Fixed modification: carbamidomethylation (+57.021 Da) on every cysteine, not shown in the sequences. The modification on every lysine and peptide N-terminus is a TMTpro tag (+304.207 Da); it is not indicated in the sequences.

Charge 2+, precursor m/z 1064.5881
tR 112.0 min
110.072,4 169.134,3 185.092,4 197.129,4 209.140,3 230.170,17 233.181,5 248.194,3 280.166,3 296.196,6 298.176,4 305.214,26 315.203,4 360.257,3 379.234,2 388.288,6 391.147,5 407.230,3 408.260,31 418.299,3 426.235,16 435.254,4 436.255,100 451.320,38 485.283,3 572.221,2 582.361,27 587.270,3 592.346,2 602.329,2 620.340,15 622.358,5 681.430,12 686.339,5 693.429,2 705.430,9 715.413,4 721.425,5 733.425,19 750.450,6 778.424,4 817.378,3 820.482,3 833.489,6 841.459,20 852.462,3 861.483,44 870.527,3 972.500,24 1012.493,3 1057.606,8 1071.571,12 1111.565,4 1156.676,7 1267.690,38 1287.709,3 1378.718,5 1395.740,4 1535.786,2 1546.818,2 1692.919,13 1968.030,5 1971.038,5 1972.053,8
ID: MPSLQPVVMCVMK (0.99)
PTMs: only the fixed ones; Formula: C81[13C]14H164N18[15N]4O23S4; Share of listed intensity explained: 82%; Cleavages seen: 10 of 12; From protein: Negative elongation factor B (NELFB, Q8WX92); Protein positions: 106-118; Species: Homo sapiens; Order taken from the database: P2-S3, P6-V7
Fragment assignments:
mz,ion
169.134,int. PV-CO
185.092,int. PS
197.129,int. PV
280.166,int. PSL-H2O
296.196,int. PVV
298.176,int. PSL
305.214,intact tag
391.147,int. VMC
408.260,a_1
426.235,int. PSLQ
436.255,b_1
451.320,y_1
582.361,y_2
587.270,int. PVVMC
592.346,a_3
602.329,b_3-H2O
620.340,b_3
622.358,int. PSLQPV
681.430,y_3
686.339,int. PVVMCV
705.430,a_4
715.413,b_4-H2O
733.425,b_4
833.489,a_5
841.459,y_4
861.483,b_5
972.500,y_5
1057.606,b_7
1071.571,y_6
1156.676,b_8
1267.690,y_8
1287.709,b_9
1378.718,y_9-NH3
1395.740,y_9
1546.818,b_11
1692.919,y_12

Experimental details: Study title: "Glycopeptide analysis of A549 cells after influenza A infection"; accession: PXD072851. Recorded for this sample: organism: Homo sapiens; influenza A virus; strain: A549; material: cells; fraction: F14. The protease used was trypsin. These are HCD spectra.